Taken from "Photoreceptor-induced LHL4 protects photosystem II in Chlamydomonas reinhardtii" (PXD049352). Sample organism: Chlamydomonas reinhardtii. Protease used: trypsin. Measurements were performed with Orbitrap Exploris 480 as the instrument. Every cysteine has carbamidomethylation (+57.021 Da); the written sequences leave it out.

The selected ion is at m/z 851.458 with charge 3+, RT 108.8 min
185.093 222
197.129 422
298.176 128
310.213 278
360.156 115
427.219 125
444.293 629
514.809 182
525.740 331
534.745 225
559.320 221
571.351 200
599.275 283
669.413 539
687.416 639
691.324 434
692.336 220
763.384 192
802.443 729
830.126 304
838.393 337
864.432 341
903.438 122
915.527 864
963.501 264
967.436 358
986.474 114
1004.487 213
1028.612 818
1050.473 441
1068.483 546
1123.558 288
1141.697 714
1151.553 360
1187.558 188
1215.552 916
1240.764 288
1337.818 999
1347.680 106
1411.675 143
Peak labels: 197.13 (int PV) | 310.21 (int PVL) | 444.29 (y4) | 514.81 (y9^2) | 525.74 (b8-H2O^2) | 534.75 (b8^2) | 559.32 (y5) | 571.35 (y10^2) | 599.28 (b9-H2O^2) | 669.41 (y12^2) | 687.42 (y6) | 691.32 (b5) | 802.44 (y7) | 830.13 (p-CH4SO^3) | 838.39 (b6) | 903.44 (b7-CH4SO) | 915.53 (y8) | 967.44 (b7) | 1004.49 (b8-CH4SO) | 1028.61 (y9) | 1050.47 (b8-H2O) | 1068.48 (b8) | 1141.70 (y10) | 1151.55 (b9-CH4SO) | 1187.56 (a9) | 1215.55 (b9) | 1240.76 (y11) | 1337.82 (y12) | 1347.68 (b11-CH4SO) | 1411.68 (b11)
Plausible peptides:
1) [Acetyl]-RM[Oxidation]PTFFETFPVLLLDKDGIVR	fair, 65%
2) something else	speculative, 35%
Neutral mass: 2551.352 Da